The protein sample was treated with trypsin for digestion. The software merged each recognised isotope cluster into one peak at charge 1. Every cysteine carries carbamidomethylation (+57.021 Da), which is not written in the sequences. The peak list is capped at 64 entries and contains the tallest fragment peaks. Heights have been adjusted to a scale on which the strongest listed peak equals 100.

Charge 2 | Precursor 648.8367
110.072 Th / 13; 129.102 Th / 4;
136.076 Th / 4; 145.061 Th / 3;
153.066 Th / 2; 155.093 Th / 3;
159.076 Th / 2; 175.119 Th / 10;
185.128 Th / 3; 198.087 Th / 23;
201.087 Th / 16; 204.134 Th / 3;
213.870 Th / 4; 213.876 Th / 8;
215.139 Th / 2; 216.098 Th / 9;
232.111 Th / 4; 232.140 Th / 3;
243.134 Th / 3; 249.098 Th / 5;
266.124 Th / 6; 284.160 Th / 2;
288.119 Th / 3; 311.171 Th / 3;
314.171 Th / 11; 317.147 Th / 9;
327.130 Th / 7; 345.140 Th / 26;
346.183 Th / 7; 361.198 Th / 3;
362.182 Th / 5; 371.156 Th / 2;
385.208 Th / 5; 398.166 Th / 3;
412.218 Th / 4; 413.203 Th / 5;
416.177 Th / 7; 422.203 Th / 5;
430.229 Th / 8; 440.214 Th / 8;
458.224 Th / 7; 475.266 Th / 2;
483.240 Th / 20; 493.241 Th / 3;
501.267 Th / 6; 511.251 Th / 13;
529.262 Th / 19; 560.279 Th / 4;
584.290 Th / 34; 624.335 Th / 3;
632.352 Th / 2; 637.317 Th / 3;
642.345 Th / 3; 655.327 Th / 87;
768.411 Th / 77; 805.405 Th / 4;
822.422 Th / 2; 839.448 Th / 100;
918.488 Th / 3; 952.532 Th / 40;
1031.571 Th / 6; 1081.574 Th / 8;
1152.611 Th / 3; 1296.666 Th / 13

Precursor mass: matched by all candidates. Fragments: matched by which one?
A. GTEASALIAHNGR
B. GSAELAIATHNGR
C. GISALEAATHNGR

Answer: B

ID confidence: 0.99
Ion assignments:
839.448: y8
655.327: y6
768.411: y7
952.532: y9
584.290: y5
345.140: b4
198.087: b3-18
483.240: y4
529.262: b6
201.087: int AE
1296.666: precursor
110.072: imm. H
511.251: b6-18
314.171: int AEL
175.119: y1
216.098: b3
317.147: a4
440.214: b5-18
1081.574: y10
430.229: a5
346.183: y3
458.224: b5
327.130: b4-18
501.267: a6
385.208: int AELA
288.119: int SAE
185.128: int LA
624.335: b7-18
243.134: int EL
145.061: b2
637.317: y6-18
232.140: y2
1152.611: y11
642.345: b7
822.422: y8-17
159.076: int SA
215.139: int EL-28